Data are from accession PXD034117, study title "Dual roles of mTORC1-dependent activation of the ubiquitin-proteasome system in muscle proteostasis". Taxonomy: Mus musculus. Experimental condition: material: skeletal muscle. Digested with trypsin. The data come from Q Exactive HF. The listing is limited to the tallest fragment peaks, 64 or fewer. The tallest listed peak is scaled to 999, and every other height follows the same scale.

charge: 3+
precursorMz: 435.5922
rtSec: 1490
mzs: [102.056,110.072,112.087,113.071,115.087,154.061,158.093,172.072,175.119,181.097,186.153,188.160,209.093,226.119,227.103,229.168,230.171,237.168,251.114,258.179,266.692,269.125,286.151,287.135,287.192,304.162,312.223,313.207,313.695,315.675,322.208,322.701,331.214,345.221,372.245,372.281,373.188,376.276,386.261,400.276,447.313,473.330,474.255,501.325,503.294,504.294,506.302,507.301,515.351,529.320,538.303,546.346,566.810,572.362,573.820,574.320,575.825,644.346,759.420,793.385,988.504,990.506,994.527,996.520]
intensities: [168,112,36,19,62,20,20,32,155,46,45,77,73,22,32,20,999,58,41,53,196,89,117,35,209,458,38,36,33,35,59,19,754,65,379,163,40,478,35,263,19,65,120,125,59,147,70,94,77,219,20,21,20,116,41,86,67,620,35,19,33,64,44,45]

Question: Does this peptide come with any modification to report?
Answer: Yes, report a TMT 6/10/11-plex tag on the N-terminus and a TMT 6/10/11-plex tag on K7.

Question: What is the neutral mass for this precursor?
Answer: Take the m/z, subtract 1.00728, multiply what remains by 3, and you get 1303.755 Da.

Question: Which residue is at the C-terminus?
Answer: K (lysine).

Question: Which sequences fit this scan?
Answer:
* [TMT6plex]-GLEDERK[TMT6plex], probability 99%

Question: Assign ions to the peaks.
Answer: 230.171 (whole tag), 331.214 (y3 2+), 644.346 (b4), 376.276 (y1), 400.276 (b2), 529.320 (b3), 287.192 (b1), 266.692 (y2 2+), 102.056 (imm. E), 372.281 (a2), 501.325 (a3), 286.151 (internal ER), 515.351 (y2-NH3), 322.208 (y3-H2O 2+), 258.179 (y2-NH3 2+), 112.087 (imm. R-NH3), 759.420 (y4-NH3), 322.701 (y3-NH3 2+)